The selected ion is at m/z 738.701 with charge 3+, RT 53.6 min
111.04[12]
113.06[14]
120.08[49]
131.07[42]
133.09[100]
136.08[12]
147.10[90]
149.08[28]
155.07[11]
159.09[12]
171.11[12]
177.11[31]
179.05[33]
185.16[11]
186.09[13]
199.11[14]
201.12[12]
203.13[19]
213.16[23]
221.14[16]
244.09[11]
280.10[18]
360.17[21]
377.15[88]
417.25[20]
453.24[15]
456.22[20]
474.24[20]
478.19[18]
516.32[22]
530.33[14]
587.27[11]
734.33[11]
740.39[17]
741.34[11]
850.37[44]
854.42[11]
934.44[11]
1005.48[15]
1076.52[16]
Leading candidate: QDIETPGLANVAATVM(+15.99)NLHGF
Certainty: high, 90%
Molecular formula: C96H152N26O32S; Explained intensity: 16%; Bonds covered: 8 of 20; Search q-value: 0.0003; Termini: one end was not made by the enzyme; Order not fixed by the main ion series: Q1-D2, I3-T5, P6-G7, L8-V11, T14-V15, M16-L18, H19-F21
Peak assignments: y3 +HGF = 360.17, y6 +M(+15.99)NL = 734.33, y8 +TV = 934.44, y9 +A = 1005.48, y10 +A = 1076.52, b2 +QD = 244.09, b5 +IET = 587.27, b7 +PG = 741.34, immonium F = 120.08

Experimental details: Organism(s): Arabidopsis thaliana. Experimental condition: material: anthers; time: flower stage 12-15; genotype: wild type; extract: anti-FLAG immunoprecipitation. Protease for the digest: trypsin. Fragmentation by HCD; spectra measured on LTQ.